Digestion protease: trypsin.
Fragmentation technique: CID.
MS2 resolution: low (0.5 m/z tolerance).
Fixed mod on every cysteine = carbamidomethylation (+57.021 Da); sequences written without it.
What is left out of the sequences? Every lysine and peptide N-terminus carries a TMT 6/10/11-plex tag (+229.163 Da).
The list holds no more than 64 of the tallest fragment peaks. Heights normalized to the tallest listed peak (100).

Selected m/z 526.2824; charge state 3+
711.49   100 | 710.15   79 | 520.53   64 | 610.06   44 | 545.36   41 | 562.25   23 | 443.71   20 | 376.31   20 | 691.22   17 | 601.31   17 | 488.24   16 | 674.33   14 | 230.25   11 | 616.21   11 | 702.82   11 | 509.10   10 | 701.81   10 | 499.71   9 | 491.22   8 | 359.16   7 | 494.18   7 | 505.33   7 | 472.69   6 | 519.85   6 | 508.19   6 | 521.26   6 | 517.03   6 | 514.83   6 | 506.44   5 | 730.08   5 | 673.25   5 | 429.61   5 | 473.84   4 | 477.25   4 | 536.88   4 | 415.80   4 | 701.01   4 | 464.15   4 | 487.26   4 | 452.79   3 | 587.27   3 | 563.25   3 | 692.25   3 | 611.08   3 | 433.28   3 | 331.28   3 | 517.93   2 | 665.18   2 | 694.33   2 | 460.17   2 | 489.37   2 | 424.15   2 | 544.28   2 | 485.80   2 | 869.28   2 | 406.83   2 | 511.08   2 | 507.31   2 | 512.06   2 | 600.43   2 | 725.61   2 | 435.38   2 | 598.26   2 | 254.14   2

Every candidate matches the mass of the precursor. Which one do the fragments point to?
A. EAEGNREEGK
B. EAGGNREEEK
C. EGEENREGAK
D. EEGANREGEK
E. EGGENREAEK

Option D. Matched b and y fragment ions: 12 for A, 12 for B, 10 for C, 16 for D and 8 for E.

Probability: 99%
Fragment matches: a1+ = 331.28; b1+ = 359.16; y1+ = 376.31; b6++ = 443.71; a2+ = 460.17; y2-H2O+ = 487.26; b2+ = 488.24; b2+ iso1 = 489.37; b7-NH3++ or b7-H2O++ = 499.71; y2+ = 505.33; precursor-H2O+++ = 520.53; y3-H2O+ = 544.28; y8++ or b3+ = 545.36; y3+ = 562.25; y3+ iso1 = 563.25; y9++ = 610.06; b4+ = 616.21; y4-NH3+ = 674.33; y4+ = 691.22; y4+ iso1 = 692.25